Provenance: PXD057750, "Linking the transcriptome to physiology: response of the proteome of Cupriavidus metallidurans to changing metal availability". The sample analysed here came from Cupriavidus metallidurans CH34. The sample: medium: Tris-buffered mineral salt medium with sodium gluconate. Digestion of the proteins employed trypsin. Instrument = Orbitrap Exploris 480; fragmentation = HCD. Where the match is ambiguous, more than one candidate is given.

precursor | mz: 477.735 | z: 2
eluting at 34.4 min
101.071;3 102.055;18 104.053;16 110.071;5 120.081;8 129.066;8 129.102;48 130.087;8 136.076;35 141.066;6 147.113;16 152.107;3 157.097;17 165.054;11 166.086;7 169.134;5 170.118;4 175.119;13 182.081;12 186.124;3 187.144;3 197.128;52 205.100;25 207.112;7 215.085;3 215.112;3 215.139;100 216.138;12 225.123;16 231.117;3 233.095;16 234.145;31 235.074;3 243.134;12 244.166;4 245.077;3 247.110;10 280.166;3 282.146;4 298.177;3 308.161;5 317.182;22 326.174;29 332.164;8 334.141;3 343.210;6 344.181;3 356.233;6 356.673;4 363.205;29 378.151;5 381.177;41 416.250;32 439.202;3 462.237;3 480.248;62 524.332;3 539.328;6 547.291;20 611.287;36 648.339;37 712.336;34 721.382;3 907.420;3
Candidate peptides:
1. ELTMVM[Oxidation]SK (very high, 99%)
Elemental formula: C39H71N9O14S2
Calculated mass: 953.4562 Da
Backbone bonds with an ion: 6 of 7
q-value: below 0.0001
Protein match: Extra-cytoplasmic Solute Receptor (bug, Q1LS60)
Location: 52-59
Species: Cupriavidus metallidurans
Measured neutral mass: 953.455 Da
Order taken from the database: E1-L2
Interpreted peaks: 102.055: a1, 104.053: immonium M, 129.102: y1-H2O, 130.087: y1-NH3, 147.113: y1, 205.100: int. TM-CO, 215.085: int. TM-H2O, 215.139: a2, 225.123: b2-H2O, 231.117: int. MV, 233.095: int. TM, 234.145: y2, 235.074: int. M[Oxidation]S, 243.134: b2, 247.110: int. VM[Oxidation], 317.182: y3-CH4SO, 326.174: b3-H2O, 332.164: int. TMV, 334.141: int. VM[Oxidation]S, 344.181: b3, 356.673: y6²⁺, 378.151: int. MVM[Oxidation], 381.177: y3, 416.250: y4-CH4SO, 462.237: y4-H2O, 480.248: y4, 547.291: y5-CH4SO, 611.287: y5, 648.339: y6-CH4SO, 712.336: y6